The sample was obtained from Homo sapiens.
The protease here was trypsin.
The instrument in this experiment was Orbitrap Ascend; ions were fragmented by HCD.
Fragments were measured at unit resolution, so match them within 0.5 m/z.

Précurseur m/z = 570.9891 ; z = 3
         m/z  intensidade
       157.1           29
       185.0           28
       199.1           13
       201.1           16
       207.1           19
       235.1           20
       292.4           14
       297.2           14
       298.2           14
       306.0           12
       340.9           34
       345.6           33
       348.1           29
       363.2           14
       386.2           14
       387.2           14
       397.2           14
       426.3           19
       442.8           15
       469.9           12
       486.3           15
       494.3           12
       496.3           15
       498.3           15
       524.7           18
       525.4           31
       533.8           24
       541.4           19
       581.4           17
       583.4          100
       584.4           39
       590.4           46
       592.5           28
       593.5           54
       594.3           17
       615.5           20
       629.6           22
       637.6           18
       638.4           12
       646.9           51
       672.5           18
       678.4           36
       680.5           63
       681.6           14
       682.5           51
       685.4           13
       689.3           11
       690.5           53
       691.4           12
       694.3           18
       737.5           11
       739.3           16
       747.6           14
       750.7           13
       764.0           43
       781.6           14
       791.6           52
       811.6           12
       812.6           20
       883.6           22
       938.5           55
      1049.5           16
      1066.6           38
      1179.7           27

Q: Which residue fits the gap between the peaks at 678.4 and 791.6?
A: For a gap of 113.2, the match is leucine or isoleucine (L/I), with residue mass 113.1.

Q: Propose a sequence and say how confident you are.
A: LAYAIIQFLHDQLR(+10) 99%

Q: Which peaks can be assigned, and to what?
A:
y7	938.5
y6	791.6
y10++	646.9
y11++	682.5
y9++	590.4
y12++ or b13++	764.0
y8	1066.6
y5	678.4
a2	157.1
b3	348.1
y1 or b2	185.0
y9	1179.7
y8++	533.8
y4	541.4
y3	426.3
y7++	469.9

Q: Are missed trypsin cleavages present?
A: No missed cleavages.

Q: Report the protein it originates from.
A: Small glutamine-rich tetratricopeptide repeat-containing protein alpha (SGTA, O43765), residues 7 to 20.

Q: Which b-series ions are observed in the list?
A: b3.